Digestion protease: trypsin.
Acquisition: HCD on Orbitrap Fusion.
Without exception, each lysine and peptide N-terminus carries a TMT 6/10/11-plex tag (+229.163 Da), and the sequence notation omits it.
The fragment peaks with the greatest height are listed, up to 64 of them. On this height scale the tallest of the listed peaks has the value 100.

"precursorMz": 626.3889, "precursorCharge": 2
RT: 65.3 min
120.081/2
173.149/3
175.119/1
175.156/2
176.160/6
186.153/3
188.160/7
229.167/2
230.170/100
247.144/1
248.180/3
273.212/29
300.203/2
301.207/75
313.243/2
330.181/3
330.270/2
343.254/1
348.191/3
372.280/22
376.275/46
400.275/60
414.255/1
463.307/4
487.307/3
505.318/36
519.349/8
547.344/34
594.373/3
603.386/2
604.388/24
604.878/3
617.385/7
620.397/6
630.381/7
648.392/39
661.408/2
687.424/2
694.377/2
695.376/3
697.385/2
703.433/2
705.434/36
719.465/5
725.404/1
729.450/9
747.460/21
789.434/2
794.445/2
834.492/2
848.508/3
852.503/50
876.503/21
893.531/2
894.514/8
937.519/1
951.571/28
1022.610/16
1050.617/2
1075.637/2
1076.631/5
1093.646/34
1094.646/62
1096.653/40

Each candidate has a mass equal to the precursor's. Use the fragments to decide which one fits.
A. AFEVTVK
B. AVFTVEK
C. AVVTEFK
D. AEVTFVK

B: AVFTVEK.

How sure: secure
What each peak is: 120.081 imm(F), 230.170 cleaved tag, 247.144 internal-VF, 273.212 a1, 301.207 b1, 330.181 internal-VFT-H2O, 348.191 internal-VFT, 372.280 a2, 376.275 y1, 400.275 b2, 487.307 y2-H2O, 505.318 y2, 519.349 a3, 547.344 b3, 604.388 y3, 617.385 precursor-H2O++, 620.397 a4, 630.381 b4-H2O, 648.392 b4, 687.424 y4-H2O, 705.434 y4, 719.465 a5, 729.450 b5-H2O, 747.460 b5, 834.492 y5-H2O, 848.508 a6, 852.503 y5, 876.503 b6, 951.571 y6